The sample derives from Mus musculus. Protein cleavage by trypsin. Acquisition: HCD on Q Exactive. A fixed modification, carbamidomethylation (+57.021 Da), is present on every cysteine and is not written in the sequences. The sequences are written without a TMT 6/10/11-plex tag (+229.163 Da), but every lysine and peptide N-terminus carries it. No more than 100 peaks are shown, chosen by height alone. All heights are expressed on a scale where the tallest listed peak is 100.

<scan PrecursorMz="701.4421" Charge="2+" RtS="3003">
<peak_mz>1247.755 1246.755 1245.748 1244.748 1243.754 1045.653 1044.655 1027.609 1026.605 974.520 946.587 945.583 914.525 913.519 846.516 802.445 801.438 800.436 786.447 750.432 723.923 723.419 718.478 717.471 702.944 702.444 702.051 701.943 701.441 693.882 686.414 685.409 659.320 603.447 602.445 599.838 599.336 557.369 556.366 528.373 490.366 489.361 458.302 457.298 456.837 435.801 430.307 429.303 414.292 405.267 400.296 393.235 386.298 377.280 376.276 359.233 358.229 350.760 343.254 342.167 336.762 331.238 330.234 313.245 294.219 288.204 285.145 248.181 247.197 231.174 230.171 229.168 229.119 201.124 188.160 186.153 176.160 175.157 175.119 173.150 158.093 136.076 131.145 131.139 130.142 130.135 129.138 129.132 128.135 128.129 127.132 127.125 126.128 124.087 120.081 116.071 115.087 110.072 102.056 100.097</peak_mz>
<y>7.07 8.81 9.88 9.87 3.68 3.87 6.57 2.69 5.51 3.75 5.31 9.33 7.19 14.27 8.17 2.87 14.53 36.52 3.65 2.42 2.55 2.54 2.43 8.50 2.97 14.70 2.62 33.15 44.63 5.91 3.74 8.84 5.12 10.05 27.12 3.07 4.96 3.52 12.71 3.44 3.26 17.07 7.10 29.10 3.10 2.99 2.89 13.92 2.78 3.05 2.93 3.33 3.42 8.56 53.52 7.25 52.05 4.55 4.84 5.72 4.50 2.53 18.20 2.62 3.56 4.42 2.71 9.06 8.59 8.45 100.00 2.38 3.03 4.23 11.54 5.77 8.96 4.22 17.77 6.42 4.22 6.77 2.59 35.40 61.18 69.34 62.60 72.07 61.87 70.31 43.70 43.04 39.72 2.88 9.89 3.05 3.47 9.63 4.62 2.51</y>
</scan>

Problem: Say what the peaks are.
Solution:
* 376.28 = y1
* 489.36 = y2
* 602.45 = y3
* 717.47 = y4
* 846.52 = y5
* 945.58 = y6
* 1044.66 = y7
* 358.23 = b1
* 457.30 = b2
* 556.37 = b3
* 685.41 = b4
* 800.44 = b5
* 913.52 = b6
* 1026.61 = b7
* 330.23 = a1
* 429.30 = a2
* 528.37 = a3
* 701.44 = p++
* 201.12 = int. VE-CO
* 229.12 = int. VE
* 102.06 = Imm-E
* 230.17 = cleaved tag
* 126.13 = tag reporter
* 127.13 = tag reporter
* 127.13 = tag reporter
* 128.13 = tag reporter
* 128.14 = tag reporter
* 129.13 = tag reporter
* 129.14 = tag reporter
* 130.14 = tag reporter
* 130.14 = tag reporter
* 131.14 = tag reporter
* 131.15 = tag reporter
* 231.17 = cleaved tag M+1
* 331.24 = a1 M+1
* 359.23 = b1 M+1
* 377.28 = y1 M+1
* 430.31 = a2 M+1
* 458.30 = b2 M+1
* 490.37 = y2 M+1
* 557.37 = b3 M+1
* 603.45 = y3 M+1
* 686.41 = b4 M+1
* 701.94 = p++ M+1
* 702.44 = p++ M+2
* 702.94 = p++ M+3
* 718.48 = y4 M+1
* 801.44 = b5 M+1
* 802.45 = b5 M+2
* 914.53 = b6 M+1
* 946.59 = y6 M+1
* 1027.61 = b7 M+1
* 1045.65 = y7 M+1

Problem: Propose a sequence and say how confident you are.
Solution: QVVEDLLK
Probability correct: 99%
Other candidates: none found

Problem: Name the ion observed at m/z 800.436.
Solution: m/z 800.436 is identified as b5, representing the first 5 residues (QVVED), charge 1+.